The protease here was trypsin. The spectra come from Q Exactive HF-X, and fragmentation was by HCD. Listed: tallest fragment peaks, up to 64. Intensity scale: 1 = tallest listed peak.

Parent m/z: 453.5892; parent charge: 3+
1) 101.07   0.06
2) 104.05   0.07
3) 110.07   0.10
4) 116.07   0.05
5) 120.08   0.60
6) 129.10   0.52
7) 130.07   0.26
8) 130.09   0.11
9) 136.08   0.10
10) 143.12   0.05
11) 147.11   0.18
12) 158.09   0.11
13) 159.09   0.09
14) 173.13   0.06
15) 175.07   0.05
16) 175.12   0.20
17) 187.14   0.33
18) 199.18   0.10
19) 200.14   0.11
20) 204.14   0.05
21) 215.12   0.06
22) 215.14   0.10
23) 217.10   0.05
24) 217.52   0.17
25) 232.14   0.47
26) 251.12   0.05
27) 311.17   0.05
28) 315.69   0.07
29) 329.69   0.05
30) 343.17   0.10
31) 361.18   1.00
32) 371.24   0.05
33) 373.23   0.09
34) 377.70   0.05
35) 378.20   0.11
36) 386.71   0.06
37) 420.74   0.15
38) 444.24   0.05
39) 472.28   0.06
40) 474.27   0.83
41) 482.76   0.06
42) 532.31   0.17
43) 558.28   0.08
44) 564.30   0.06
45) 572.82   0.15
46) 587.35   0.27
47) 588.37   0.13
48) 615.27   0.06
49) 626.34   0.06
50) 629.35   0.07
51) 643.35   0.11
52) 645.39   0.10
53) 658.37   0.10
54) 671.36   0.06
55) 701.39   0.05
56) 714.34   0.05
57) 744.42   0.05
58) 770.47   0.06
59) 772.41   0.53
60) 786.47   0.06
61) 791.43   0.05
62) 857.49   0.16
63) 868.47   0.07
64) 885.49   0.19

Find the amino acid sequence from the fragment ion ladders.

Converting the precursor at m/z 453.5892 (3+) to neutral mass gives 1357.746 Da.

y ions in order from the C-terminus, measured from water plus a proton (19.018):
y1 175.12: +156.10 = R
y2 232.14: +57.02 = G
y3 361.18: +129.04 = E
y4 474.27: +113.09 = L/I
y5 587.35: +113.08 = L/I
y6 701.39: +114.04 = N
Subtracting the last y ion from MH+: 657.36 = an unassigned stretch

The b ladder begins at 1.007 (a proton) and is read from the N-terminus:
b2 215.14: +214.13 = possibly L/I + T (order not shown)
b3 371.24: +156.10 = R
b4 472.28: +101.04 = T
b5 658.37: +186.09 = W
b6 772.41: +114.04 = N
b7 885.49: +113.08 = L/I

Putting the steps together: (214.13 Da)RTWNLLEGR. This is not a full sequence. Each L may be isoleucine.

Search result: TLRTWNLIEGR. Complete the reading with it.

TL weighs 214.132, for the gap of 214.13.
The whole peptide comes to 1357.747 Da, against 1357.746 measured.

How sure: confident, 99%
Assigned peaks:
y3	361.18
y4	474.27
b6	772.41
y2	232.14
a2	187.14
y5	587.35
y1	175.12
b7	885.49
y9++	572.82
y1-NH3	158.09
b6-NH3++	378.20
b5	658.37
y3-H2O	343.17
b2	215.14
immonium W	159.09
int RTWN	558.28
y10++	629.35
b7-NH3	868.47
b4	472.28
b6++	386.71
y2-NH3	215.12
y9-NH3++	564.30
b6-H2O++	377.70
y7++	444.24
y6	701.39
b5++	329.69
b3	371.24
a6	744.42